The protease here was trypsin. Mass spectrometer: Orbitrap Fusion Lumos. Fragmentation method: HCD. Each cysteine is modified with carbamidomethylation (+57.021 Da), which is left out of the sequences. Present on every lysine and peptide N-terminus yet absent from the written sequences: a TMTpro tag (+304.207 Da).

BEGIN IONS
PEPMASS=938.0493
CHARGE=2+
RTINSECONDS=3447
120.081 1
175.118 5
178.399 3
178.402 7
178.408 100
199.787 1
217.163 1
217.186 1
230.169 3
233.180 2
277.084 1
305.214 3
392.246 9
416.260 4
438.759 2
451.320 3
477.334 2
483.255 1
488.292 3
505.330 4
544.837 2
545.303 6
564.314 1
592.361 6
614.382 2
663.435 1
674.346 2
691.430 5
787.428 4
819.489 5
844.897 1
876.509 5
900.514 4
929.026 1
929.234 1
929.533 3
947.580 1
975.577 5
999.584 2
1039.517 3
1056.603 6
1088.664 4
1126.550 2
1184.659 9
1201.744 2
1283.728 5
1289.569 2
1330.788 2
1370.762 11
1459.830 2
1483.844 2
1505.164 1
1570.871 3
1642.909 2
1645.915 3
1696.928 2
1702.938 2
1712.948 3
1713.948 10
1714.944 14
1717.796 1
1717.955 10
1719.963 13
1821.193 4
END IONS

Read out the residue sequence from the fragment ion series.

The uncharged mass of the precursor at m/z 938.0493 (2+) is 1874.084 Da.

y ladder as read from the C-terminus, with water plus a proton (19.018) as the base:
y1 175.118: +156.100 = R
y3 416.260: +241.142 = possibly L/I + Q (order not shown)
y4 545.303: +129.043 = E
y5 674.346: +129.043 = E
y6 787.428: +113.082 = L/I
y7 900.514: +113.086 = L/I
y8 999.584: +99.070 = V
y9 1056.603: +57.019 = G
y10 1184.659: +128.056 = Q
y11 1283.728: +99.069 = V
y12 1370.762: +87.034 = S
y13 1483.844: +113.082 = L/I
Gap between the last y ion and the whole peptide (MH+): 391.25 = S with the terminal +304.21

b ladder from the N-terminus, baseline proton = 1.007:
b1 392.246: +391.239 = S with the terminal +304.21
b2 505.330: +113.084 = L/I
b3 592.361: +87.031 = S
b4 691.430: +99.069 = V
b5 819.489: +128.059 = Q
b6 876.509: +57.020 = G
b7 975.577: +99.068 = V
b8 1088.664: +113.087 = L/I
b9 1201.744: +113.080 = L/I
b10 1330.788: +129.044 = E
b11 1459.830: +129.042 = E
Gap from the last b ion to MH+ - H2O: 397.25 = residues left unassigned

That gives SLSVQGVLLEE[gap 241.142]R; these steps do not settle the rest. Read L as L or I.

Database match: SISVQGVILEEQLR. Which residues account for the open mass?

The gap of 241.142 is QL, calculated 241.143.
Calculated mass 1874.080 Da; observed 1874.084 Da.

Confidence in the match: 99%
Fragment annotation:
ion	m/z
y1	175.118
cleaved tag	305.214
b1	392.246
y3	416.260
a2	477.334
b2	505.330
y4	545.303
b3	592.361
a4	663.435
y5	674.346
b4	691.430
y6	787.428
b5	819.489
b6	876.509
y7	900.514
parent-NH3 2+	929.533
a7	947.580
b7	975.577
y8	999.584
y9	1056.603
b8	1088.664
y10	1184.659
b9	1201.744
y11	1283.728
b10	1330.788
y12	1370.762
b11	1459.830
y13	1483.844
b12-NH3	1570.871